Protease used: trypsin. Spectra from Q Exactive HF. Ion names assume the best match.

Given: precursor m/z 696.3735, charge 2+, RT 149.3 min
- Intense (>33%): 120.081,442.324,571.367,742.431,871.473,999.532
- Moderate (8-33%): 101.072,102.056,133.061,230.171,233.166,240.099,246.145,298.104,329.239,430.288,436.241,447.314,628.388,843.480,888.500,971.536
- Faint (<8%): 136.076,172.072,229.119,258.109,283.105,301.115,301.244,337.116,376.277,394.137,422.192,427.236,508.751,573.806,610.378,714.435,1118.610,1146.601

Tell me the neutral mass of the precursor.
It comes to 1390.732 Da, via (m/z − 1.00728) × 2.

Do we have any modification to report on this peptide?
Yes, it carries a TMT 6/10/11-plex tag on the N-terminus.

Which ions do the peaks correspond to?
imm F	120.081
b5	742.431
b7	999.532
b3	571.367
b2	442.324
b6	871.473
y1	133.061
imm E	102.056
b1	329.239
b4	628.388
whole tag	230.171
imm Q	101.072
y2	246.145
a6	843.480
a7	971.536
int. EQ-H2O	240.099
a8	1118.610
a5	714.435
a1	301.244
b8	1146.601
int. GN	172.072
int. EQ	258.109
y2-NH3	229.119
int. EGN	301.115
int. EGN-H2O	283.105
b4-H2O	610.378

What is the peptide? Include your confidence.
(tmt)-VLEGNEQFIN (99%)